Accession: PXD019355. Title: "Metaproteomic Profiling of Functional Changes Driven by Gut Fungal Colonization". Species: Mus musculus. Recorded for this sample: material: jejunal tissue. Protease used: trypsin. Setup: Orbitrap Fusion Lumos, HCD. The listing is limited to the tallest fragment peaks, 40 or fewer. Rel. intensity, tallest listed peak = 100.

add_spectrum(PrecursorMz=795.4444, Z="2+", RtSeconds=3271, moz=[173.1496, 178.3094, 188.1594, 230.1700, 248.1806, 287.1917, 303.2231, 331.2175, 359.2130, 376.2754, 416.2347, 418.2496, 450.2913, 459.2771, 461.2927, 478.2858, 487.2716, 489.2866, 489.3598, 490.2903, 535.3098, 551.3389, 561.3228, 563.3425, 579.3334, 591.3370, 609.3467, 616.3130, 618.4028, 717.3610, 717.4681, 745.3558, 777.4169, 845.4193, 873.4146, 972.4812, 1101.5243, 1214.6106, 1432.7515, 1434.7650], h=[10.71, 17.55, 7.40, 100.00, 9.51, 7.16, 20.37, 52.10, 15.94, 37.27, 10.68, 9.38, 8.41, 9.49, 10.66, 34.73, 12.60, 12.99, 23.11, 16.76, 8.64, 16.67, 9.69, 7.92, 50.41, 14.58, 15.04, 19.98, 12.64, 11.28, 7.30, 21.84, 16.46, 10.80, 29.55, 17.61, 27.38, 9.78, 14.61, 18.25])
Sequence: [+229.1629]-EGAEEQVEIK[+229.1629]
How sure: 99%
PTMs: a TMT 6/10/11-plex tag on the N-terminus and a TMT 6/10/11-plex tag on K10
Chemical formula: C63[13C]8H118N14[15N]2O24
Mass error: +1.8 ppm
Matched intensity: 56%
Bond coverage: 9 of 9
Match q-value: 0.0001
Taxon: Mus musculus
Order taken from the database: none
Assignments:
mz,ion
230.1700,cleaved tag
331.2175,a1
359.2130,b1
376.2754,y1
416.2347,b2
459.2771,a3
487.2716,b3
489.3598,y2
616.3130,b4
618.4028,y3
717.3610,a5
717.4681,y4
745.3558,b5
845.4193,a6
873.4146,b6
972.4812,b7
1101.5243,b8
1214.6106,b9